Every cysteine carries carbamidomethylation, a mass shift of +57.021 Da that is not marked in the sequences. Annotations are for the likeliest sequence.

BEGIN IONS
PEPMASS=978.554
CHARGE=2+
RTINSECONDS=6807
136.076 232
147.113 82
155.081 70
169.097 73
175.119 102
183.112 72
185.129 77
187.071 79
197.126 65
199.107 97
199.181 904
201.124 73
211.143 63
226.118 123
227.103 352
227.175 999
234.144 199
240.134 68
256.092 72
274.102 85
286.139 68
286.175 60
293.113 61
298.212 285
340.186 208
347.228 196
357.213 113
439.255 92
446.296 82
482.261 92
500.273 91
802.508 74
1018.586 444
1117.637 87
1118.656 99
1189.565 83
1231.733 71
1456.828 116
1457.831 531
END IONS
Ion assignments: 147.113: y1 | 234.144: y2 | 347.228: y3 | 446.296: y4 | 802.508: y8 | 1018.586: y10 | 1117.637: y11 | 1456.828: y14 | 227.175: b2 | 298.212: b3 | 500.273: b5 | 482.261: b5-H2O | 199.181: a2 | 183.112: LS-H2O internal | 185.129: LA internal | 199.107: PE-CO internal | 201.124: LS internal | 227.103: PE internal | 256.092: ASD-H2O internal | 274.102: ASD internal | 286.175: TAL internal | 340.186: PEL internal | 357.213: ATAL internal | 439.255: PELV internal
Possible identities:
  LLASDPELVSEATALVLSK: 90%
Bonds covered: 10 of 18
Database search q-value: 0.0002
Neutral mass: 1955.093 Da

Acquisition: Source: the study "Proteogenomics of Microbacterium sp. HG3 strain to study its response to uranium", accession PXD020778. The specimen is from Microbacterium sp. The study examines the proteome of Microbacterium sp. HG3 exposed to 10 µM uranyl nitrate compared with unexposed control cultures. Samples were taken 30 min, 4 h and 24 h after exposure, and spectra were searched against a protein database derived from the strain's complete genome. Experimental condition: strain: HG3. Peptides were generated by digestion with trypsin. Instrument for these spectra: Q Exactive HF.